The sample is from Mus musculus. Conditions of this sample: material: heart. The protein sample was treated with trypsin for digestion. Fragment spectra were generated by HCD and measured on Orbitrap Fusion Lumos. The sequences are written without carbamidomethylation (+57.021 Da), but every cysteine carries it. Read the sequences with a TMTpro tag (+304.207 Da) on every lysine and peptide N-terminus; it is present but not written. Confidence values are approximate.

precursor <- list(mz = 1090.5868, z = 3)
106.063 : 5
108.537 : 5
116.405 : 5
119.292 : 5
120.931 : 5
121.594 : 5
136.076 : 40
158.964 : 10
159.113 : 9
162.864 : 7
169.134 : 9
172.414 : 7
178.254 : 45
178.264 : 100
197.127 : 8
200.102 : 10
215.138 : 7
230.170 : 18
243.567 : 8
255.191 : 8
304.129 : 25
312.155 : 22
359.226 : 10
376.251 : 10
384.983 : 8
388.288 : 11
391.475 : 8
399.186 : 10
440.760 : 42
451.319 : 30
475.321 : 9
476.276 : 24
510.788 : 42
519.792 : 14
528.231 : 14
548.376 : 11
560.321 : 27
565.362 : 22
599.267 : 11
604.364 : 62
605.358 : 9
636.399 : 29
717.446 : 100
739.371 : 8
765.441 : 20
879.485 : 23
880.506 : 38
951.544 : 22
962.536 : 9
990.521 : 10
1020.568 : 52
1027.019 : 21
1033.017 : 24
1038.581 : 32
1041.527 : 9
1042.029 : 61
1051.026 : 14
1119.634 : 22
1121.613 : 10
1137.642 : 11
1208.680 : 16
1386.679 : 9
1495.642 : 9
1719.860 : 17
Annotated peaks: {"y1 +K": 451.319, "y2 +N": 565.362, "y3 +A": 636.399, "y4 +E": 765.441, "y5 +N": 879.485, "y7 +LE": 1121.613, "y13": 1719.860, "b1 +A": 376.251, "b2 +V": 475.321, "b3 +E": 604.364, "b4 +I": 717.446, "b5 +Y": 880.506, "b6 +A": 951.544, "b7 +S": 1038.581, "b8 +V": 1137.642, "b9 +A": 1208.680, "y6-H2O": 990.521, "b7-H2O": 1020.568, "b8-H2O": 1119.634, "PV-CO internal": 169.134, "PV internal": 197.127, "AQ internal": 200.102, "LT internal": 215.138, "PVD internal": 312.155, "PVDS internal": 399.186, "PVDSE internal": 528.231, "PVDSEA internal": 599.267, "imm(Y)": 136.076}
Peptide matches: {"AVEIYASVAQLTPVDSEALENEANK": "high"}
Molecular formula: C131[13C]14H235N31[15N]4O49 | Precursor mass error: +1.9 ppm | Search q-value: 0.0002 | Order not shown by the fragments: Q10-T12, P13-A18, L19-E20